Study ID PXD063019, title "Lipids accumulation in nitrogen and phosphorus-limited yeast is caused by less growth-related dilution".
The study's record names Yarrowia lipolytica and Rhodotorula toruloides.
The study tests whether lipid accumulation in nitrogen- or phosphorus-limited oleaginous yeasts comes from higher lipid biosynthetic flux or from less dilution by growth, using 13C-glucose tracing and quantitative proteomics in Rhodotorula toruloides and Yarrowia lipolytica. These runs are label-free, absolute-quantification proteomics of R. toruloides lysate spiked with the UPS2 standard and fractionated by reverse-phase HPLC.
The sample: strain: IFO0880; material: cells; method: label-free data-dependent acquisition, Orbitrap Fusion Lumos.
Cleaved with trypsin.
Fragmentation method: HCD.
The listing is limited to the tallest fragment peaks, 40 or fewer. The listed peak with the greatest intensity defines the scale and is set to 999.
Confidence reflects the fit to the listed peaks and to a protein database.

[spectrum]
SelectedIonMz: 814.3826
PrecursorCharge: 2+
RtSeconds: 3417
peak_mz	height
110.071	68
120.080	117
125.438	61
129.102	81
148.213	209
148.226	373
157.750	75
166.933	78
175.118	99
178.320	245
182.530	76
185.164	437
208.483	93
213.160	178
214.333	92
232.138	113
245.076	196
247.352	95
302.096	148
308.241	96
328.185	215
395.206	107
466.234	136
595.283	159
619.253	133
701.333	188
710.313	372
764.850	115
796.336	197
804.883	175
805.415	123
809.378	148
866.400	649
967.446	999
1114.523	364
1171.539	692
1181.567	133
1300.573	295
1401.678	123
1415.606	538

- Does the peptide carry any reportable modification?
  Nope.

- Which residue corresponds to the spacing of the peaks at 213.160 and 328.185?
  They sit 115.025 apart, and that matches aspartate (D) (residue mass 115.027).

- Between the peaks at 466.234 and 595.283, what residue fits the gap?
  A difference of 129.049 is observed; it matches glutamate (E), residue mass 129.043.

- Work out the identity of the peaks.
  y1 = 175.118, y2 = 232.138, y3 = 395.206, y4 = 466.234, y5 = 595.283, y6 = 710.313, y7 = 809.378, y8 = 866.400, y9 = 967.446, y10 = 1114.523, y11 = 1171.539, y12 = 1300.573, y13 = 1415.606, y14++ = 764.850, b2 = 213.160, b3 = 328.185, a2 = 185.164, internal DE = 245.076, internal DEG = 302.096, immonium F = 120.080

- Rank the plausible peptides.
  1) VLDEGFTGVDEAYGR 99%

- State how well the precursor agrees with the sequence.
  Theoretical m/z 814.3836; mass error -1.2 ppm.

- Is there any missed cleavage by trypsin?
  Count: 0.

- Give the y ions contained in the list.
  y1, y2, y3, y4, y5, y6, y7, y8, y9, y10, y11, y12, y13 and y14.